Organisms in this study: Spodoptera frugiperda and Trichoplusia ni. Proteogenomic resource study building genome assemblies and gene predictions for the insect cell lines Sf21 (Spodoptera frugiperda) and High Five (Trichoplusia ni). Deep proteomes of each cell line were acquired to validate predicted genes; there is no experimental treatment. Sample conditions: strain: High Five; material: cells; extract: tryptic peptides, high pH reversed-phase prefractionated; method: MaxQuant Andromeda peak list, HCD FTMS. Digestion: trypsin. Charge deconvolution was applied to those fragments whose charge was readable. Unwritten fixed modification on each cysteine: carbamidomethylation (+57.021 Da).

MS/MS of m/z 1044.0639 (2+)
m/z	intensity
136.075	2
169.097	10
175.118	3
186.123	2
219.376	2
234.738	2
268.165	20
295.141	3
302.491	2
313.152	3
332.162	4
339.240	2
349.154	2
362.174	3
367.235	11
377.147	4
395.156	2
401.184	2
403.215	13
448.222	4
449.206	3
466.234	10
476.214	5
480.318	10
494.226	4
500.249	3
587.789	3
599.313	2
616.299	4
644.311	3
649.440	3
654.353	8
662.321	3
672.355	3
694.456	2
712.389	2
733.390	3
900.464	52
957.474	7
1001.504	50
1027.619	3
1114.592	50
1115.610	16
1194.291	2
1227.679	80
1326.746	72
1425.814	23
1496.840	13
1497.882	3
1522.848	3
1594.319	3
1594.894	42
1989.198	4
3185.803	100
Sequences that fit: {"VGSSYPAVVLITPAVTEPMR": 0.99}
Mods: none | Molecular formula: C94H155N23O28S | Calculated monoisotopic mass: 2086.1133 Da | Share of listed intensity explained: 64% | From protein: glycogenin glucosyltransferase (LOC113496976, A0A7E5VV25) | Position in protein: 29-48 | Taxon: Trichoplusia ni | Measured neutral mass: 2086.113 Da
Interpreted peaks:
136.075,immonium Y
169.097,int. PA
175.118,y1
268.165,int. PAV
313.152,b4-H2O
332.162,int. YPA
367.235,int. PAVV
395.156,int. GSSY
403.215,y3
466.234,a5
476.214,b5-H2O
480.318,int. PAVVL
494.226,b5
644.311,b7-H2O
662.321,b7
900.464,y8
1001.504,y9
1114.592,y10
1227.679,y11
1326.746,y12
1425.814,y13
1496.840,y14